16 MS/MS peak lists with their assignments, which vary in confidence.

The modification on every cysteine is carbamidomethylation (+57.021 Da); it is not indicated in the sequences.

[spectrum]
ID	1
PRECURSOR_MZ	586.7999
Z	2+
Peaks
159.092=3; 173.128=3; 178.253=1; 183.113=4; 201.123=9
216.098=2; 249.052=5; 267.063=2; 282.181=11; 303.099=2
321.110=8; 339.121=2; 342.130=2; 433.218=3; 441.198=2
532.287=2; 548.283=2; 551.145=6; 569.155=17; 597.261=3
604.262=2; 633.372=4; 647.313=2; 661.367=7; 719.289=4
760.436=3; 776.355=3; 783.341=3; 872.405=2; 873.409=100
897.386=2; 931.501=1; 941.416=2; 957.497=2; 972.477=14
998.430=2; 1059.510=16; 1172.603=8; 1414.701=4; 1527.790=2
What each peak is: 173.128 [a2]; 183.113 [b2-H2O]; 201.123 [b2]; 282.181 [b3-H2O]; 342.130 [int PED]; 433.218 [y3]; 441.198 [int VPED]; 532.287 [y4]; 604.262 [int PEDVY]; 647.313 [y5]; 719.289 [int PEDVYD]; 776.355 [y6]; 873.409 [y7]; 972.477 [y8]; 1059.510 [y9]
Best hit: ISVPEDVYDK[Label:13C(6)15N(2)]
Conf.: 99%
Mods: a heavy SILAC label on K10
Calculated mass: 1171.5852 Da
Precursor error: +0.0 ppm
From protein: Acetyl-CoA carboxylase 2 (ACACB, O00763)

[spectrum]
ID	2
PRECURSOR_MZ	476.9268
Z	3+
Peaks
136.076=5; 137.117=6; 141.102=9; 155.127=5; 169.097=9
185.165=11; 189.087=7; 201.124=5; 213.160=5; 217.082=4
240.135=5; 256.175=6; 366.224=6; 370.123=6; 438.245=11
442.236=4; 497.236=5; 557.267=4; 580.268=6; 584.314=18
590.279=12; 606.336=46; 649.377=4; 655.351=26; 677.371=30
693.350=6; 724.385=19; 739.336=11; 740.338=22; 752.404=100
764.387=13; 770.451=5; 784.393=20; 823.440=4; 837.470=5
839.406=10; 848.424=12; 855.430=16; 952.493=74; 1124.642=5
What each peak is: 137.117 [y1-H2O]; 141.102 [int AP-CO]; 155.127 [y1]; 169.097 [int AP]; 240.135 [int APA]; 256.175 [y2]; 438.245 [b4]; 497.236 [int PAAQE]; 584.314 [y5]; 606.336 [b6]; 649.377 [a7]; 655.351 [y6]; 677.371 [b7]; 752.404 [y7]; 823.440 [y8]
Best hit: K[Label:13C(6)15N(2)]TEAPAAPAAQETK[Label:13C(6)15N(2)]
Conf.: 99%
Mods: a heavy SILAC label on K1 and a heavy SILAC label on K14
Calculated mass: 1427.7591 Da
Precursor error: -0.4 ppm
From protein: Brain acid soluble protein 1 (BASP1, P80723)

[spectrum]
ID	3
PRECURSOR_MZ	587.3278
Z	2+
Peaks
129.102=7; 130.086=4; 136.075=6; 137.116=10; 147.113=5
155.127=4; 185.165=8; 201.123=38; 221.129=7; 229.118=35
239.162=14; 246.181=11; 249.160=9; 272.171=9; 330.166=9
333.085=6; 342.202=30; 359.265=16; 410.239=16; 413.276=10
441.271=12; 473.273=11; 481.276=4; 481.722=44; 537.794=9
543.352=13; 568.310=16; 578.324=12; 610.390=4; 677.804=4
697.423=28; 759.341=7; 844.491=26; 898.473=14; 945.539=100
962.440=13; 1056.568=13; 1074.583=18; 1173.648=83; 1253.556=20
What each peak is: 136.075 [imm. Y]; 137.116 [y1-H2O]; 155.127 [y1]; 201.123 [a2]; 229.118 [b2]; 330.166 [b3]; 473.273 [y8++]; 537.794 [y9++]; 578.324 [prec-H2O++]; 610.390 [y5]; 697.423 [y6]; 844.491 [y7]; 945.539 [y8]; 1056.568 [y9-H2O]; 1074.583 [y9]; 1173.648 [prec]
Best hit: VETFSGVYK[Label:13C(6)15N(2)]K[Label:13C(6)15N(2)]
Conf.: 99%
Mods: a heavy SILAC label on K9 and a heavy SILAC label on K10
Calculated mass: 1172.6412 Da
Precursor error: -0.1 ppm
From protein: Small ribosomal subunit protein eS7 (RPS7, P62081)

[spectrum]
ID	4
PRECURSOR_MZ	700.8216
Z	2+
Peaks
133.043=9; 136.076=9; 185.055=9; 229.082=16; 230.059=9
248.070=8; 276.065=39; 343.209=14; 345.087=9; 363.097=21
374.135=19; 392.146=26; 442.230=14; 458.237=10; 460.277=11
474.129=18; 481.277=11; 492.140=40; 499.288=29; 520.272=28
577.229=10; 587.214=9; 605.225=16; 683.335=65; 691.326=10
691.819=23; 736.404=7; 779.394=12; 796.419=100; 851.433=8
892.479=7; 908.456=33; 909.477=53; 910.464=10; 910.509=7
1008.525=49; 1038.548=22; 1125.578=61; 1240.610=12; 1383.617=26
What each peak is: 133.043 [a1]; 136.076 [imm. Y]; 248.070 [a2]; 276.065 [b2]; 345.087 [b3-H2O]; 363.097 [b3]; 474.129 [b4-H2O]; 492.140 [b4]; 520.272 [y4]; 577.229 [a5]; 587.214 [b5-H2O]; 605.225 [b5]; 683.335 [y5]; 691.819 [prec-H2O++]; 779.394 [y6-NH3]; 796.419 [y6]; 892.479 [y7-NH3]; 1038.548 [y8]; 1125.578 [y9]; 1240.610 [y10]
Best hit: CDSEILYNNHK[Label:13C(6)15N(2)]
Conf.: 99%
Mods: a heavy SILAC label on K11
Calculated mass: 1399.6282 Da
Precursor error: +0.3 ppm
From protein: Receptor-type tyrosine-protein phosphatase C (PTPRC, P08575)

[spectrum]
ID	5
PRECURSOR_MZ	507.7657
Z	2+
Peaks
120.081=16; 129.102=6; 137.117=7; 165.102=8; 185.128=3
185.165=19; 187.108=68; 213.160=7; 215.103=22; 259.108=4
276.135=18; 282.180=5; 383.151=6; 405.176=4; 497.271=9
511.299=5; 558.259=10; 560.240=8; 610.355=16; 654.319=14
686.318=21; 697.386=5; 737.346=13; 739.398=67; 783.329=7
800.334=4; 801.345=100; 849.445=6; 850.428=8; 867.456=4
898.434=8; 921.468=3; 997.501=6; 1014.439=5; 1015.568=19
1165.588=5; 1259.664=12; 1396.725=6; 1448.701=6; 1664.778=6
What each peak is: 120.081 [imm. F]; 185.128 [y1]; 259.108 [b2-NH3]; 276.135 [b2]; 282.180 [y2]; 405.176 [b3]; 497.271 [y4]; 610.355 [y5]; 739.398 [y6]; 849.445 [y7-H2O]; 850.428 [y7-NH3]; 867.456 [y7]
Best hit: FQELSQPR[Label:13C(6)15N(4)]
Conf.: 99%
Mods: a heavy SILAC label on R8
Calculated mass: 1013.5170 Da
Precursor error: -0.1 ppm
From protein: C-Jun-amino-terminal kinase-interacting protein 4 (SPAG9, O60271)

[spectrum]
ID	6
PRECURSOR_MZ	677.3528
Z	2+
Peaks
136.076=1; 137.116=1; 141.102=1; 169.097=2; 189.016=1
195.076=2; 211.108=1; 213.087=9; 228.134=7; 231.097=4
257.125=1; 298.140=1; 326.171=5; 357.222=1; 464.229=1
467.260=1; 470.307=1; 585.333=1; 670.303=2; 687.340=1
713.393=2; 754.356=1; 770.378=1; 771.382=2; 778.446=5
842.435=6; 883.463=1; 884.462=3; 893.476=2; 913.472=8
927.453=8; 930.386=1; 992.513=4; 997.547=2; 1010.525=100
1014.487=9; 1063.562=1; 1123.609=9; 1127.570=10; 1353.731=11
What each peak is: 137.116 [y1-H2O]; 141.102 [int PA-CO]; 169.097 [int PA]; 213.087 [b2-H2O]; 231.097 [b2]; 298.140 [int PAE]; 326.171 [b3-H2O]; 357.222 [y3]; 470.307 [y4]; 585.333 [y5]; 713.393 [y6]; 842.435 [y7]; 913.472 [y8]; 992.513 [y9-H2O]; 1010.525 [y9]; 1123.609 [y10]
Best hit: ETLPAEQDLTTK[Label:13C(6)15N(2)]
Conf.: 99%
Mods: a heavy SILAC label on K12
Calculated mass: 1352.6915 Da
Precursor error: -0.3 ppm
From protein: Proteasome subunit alpha type-1 (PSMA1, P25786)

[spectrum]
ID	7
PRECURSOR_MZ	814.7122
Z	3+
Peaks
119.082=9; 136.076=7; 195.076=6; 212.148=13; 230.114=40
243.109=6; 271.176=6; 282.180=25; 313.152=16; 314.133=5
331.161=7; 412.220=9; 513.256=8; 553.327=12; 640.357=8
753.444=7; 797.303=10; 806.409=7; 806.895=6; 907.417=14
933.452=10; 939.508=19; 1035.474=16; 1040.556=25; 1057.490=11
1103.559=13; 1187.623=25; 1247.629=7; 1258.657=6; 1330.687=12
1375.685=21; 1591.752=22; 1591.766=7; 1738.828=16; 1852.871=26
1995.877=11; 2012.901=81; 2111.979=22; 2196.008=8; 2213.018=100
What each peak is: 212.148 [y2]; 230.114 [b2]; 313.152 [b3-H2O]; 314.133 [b3-NH3]; 331.161 [b3]; 412.220 [b4-H2O]; 513.256 [y4]; 907.417 [y7]; 1035.474 [y8]; 1247.629 [y10]; 1375.685 [y12]; 1591.766 [y14]; 1738.828 [y15]; 1852.871 [y16]; 1995.877 [y17-NH3]; 2012.901 [y17]; 2111.979 [y18]; 2196.008 [y19-NH3]; 2213.018 [y19]
Best hit: TQTVCNFTDGALVQHQEWDGK[Label:13C(6)15N(2)]
Conf.: 99%
Mods: a heavy SILAC label on K21
Calculated mass: 2441.1161 Da
Precursor error: -0.6 ppm

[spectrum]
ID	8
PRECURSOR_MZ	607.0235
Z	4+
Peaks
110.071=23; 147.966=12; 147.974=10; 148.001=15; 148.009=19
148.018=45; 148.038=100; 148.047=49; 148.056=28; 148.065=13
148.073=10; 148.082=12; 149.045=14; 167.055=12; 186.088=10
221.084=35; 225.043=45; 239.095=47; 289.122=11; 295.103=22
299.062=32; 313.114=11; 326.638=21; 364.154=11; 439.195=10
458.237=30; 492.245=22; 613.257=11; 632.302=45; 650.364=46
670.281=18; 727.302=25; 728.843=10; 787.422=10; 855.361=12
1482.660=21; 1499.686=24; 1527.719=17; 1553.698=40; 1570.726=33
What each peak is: 110.071 [imm. H]; 326.638 [b7-H2O++]; 364.154 [b8++]; 439.195 [b4]; 458.237 [y4]; 613.257 [b6]; 632.302 [y6]; 670.281 [b7]; 727.302 [b8]; 855.361 [b9]; 1482.660 [y14-NH3]; 1499.686 [y14]; 1553.698 [y15-NH3]; 1570.726 [y15]
Best hit: HAETSSGGQAASSHEQ[Deamidated]ARSSPGER
Conf.: 75%
Competing matches: anything else - 25%

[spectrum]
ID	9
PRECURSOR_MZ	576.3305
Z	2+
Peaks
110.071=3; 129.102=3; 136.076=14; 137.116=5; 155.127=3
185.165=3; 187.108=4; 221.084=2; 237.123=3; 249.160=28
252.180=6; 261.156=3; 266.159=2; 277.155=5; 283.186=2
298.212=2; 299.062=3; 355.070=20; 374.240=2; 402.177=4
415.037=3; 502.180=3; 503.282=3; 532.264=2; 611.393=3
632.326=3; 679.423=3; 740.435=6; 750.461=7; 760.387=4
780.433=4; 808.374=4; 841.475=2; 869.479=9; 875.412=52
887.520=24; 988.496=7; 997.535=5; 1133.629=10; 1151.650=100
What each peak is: 137.116 [y1-H2O]; 155.127 [y1]; 266.159 [y2-NH3]; 283.186 [y2]; 611.393 [b5]; 740.435 [b6]; 869.479 [b7]; 997.535 [b8]; 1151.650 [prec]
Best hit: R[Label:13C(6)15N(4)]AFLIEEQK[Label:13C(6)15N(2)]
Conf.: 70%
Competing matches: anything else - 30%

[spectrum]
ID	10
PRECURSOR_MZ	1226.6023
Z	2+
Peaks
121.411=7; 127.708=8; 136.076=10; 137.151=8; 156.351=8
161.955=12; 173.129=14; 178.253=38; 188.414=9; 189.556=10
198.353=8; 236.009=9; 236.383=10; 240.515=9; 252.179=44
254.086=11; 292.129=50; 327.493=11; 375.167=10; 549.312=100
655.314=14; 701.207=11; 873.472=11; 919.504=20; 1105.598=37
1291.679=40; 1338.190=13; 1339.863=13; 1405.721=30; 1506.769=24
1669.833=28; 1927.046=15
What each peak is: 136.076 [imm. Y]; 173.129 [a2]; 252.179 [y2]; 292.129 [int YQ]; 549.312 [y5]; 655.314 [b5]; 919.504 [y8]; 1105.598 [y10]; 1291.679 [y11]; 1405.721 [y12]; 1506.769 [y13]; 1669.833 [y14]
Best hit: TVYQYQYTNWSVEQLPAEPK[Label:13C(6)15N(2)]
Conf.: 90%
Mods: a heavy SILAC label on K20
Calculated mass: 2451.1838 Da
Precursor error: +2.6 ppm
From protein: Receptor-type tyrosine-protein phosphatase C (PTPRC, P08575)

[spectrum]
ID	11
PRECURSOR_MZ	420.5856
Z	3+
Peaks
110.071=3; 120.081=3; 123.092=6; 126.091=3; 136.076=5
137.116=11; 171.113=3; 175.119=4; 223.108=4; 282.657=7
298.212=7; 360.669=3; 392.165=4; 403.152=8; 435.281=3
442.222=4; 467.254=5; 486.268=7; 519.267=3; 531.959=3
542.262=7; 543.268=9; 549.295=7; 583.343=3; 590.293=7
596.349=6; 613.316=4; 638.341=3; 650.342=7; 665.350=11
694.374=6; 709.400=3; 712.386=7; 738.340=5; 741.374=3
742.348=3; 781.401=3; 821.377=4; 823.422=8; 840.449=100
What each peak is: 136.076 [imm. Y]; 137.116 [y1-H2O]; 435.281 [b4]; 583.343 [y4]; 694.374 [y5-H2O]; 712.386 [y5]
Best hit: K[Label:13C(6)15N(2)]IQGIEEYK[Label:13C(6)15N(2)]K[Label:13C(6)15N(2)]
Conf.: 65%
Competing matches: anything else - 35%

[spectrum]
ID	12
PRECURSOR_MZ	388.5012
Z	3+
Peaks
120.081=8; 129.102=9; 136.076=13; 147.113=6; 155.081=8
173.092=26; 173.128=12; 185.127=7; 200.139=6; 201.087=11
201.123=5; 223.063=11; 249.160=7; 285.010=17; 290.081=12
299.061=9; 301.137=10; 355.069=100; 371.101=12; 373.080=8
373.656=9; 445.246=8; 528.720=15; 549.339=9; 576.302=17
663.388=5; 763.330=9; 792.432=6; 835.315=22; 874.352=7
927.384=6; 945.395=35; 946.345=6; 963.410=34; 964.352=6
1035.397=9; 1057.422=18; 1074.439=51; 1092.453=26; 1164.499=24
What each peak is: no assignments
Best hit: unassigned

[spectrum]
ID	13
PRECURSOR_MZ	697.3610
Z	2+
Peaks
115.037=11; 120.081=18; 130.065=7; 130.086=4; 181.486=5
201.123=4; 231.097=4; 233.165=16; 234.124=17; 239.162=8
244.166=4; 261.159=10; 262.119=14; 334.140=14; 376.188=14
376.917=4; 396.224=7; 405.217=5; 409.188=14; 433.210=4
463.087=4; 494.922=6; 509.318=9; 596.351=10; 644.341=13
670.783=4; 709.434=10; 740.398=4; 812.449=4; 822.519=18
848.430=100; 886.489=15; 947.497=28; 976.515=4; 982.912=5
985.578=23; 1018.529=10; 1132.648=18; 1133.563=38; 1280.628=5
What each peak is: 120.081 [imm. F]; 233.165 [a2]; 261.159 [b2]; 334.140 [int FDA]; 376.188 [b3]; 396.224 [y3]; 405.217 [int VGFT]; 433.210 [int FDAV]; 644.341 [y5]; 848.430 [y7]; 947.497 [y8]; 1018.529 [y9]; 1133.563 [y10]; 1280.628 [y11]
Best hit: IFDAVGFTFPNR[Label:13C(6)15N(4)]
Conf.: 99%
Mods: a heavy SILAC label on R12
Calculated mass: 1392.7066 Da
Precursor error: +0.6 ppm
From protein: Neurochondrin (NCDN, Q9UBB6)

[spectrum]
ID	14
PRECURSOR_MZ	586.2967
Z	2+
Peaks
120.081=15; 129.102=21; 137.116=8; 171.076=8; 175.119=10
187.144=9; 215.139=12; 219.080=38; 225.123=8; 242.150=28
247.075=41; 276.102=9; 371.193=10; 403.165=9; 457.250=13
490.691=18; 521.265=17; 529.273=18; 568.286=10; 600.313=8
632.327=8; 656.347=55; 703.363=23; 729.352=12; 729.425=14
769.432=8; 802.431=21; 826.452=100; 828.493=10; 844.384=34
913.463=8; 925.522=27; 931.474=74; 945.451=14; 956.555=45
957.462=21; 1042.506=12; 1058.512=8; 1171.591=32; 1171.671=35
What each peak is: 137.116 [y1-H2O]; 219.080 [a2]; 242.150 [int GIA]; 247.075 [b2]; 403.165 [b4]; 457.250 [y5]; 568.286 [y6-NH3]; 656.347 [y7]; 769.432 [y8]; 826.452 [y9]; 925.522 [y10]; 1171.591 [prec]
Best hit: DMVGIAQTGSGK[Label:13C(6)15N(2)]
Conf.: 90%
Mods: a heavy SILAC label on K12
Calculated mass: 1170.5794 Da
Precursor error: -0.5 ppm
From protein: Probable ATP-dependent RNA helicase DDX17 (DDX17, Q92841)

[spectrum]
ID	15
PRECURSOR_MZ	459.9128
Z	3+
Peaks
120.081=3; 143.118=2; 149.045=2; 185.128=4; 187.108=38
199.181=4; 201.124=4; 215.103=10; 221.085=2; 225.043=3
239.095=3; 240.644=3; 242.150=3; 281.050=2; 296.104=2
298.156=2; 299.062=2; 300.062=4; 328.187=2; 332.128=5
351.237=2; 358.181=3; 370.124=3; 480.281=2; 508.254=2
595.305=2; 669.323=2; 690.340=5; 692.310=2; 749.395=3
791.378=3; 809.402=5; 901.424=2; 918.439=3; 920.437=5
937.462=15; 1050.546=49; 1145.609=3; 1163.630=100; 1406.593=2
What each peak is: 185.128 [y1]; 187.108 [a2]; 215.103 [b2]; 240.644 [y3++]; 242.150 [int LQ]; 298.156 [y4++]; 328.187 [b3]; 351.237 [y2]; 480.281 [y3]; 595.305 [y4]; 809.402 [y6]; 920.437 [y7-NH3]; 937.462 [y7]; 1050.546 [y8]; 1145.609 [y9-H2O]; 1163.630 [y9]
Best hit: DVLLQVDDER[Label:13C(6)15N(4)]R[Label:13C(6)15N(4)]
Conf.: 99%
Mods: a heavy SILAC label on R10 and a heavy SILAC label on R11
Calculated mass: 1376.7163 Da
Precursor error: +0.2 ppm
From protein: Myosin-9 (MYH9, P35579)

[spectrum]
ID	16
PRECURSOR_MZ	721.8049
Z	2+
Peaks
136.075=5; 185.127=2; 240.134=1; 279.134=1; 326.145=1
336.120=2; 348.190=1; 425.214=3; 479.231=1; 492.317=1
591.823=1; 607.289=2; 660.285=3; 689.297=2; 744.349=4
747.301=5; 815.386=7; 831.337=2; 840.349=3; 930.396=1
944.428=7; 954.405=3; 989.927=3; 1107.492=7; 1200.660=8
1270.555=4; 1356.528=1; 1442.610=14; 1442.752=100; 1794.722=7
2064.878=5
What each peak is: 136.075 [imm. Y]; 185.127 [y1]; 336.120 [b3]; 348.190 [y2]; 479.231 [y3]; 607.289 [y4]; 744.349 [y5]; 815.386 [y6]; 944.428 [y7]; 1107.492 [y8]; 1270.555 [y9]; 1442.610 [prec]
Best hit: GDYYEAHQMYR[Label:13C(6)15N(4)]
Conf.: 99%
Mods: a heavy SILAC label on R11
Calculated mass: 1441.5960 Da
Precursor error: -0.5 ppm
From protein: Golgi to ER traffic protein 4 homolog (GET4, Q7L5D6)

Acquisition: The sample analysed here came from Homo sapiens. The digestion used trypsin. Data were collected on Orbitrap Fusion Lumos. Fragments with a clear isotope pattern were recalculated as singly charged ions.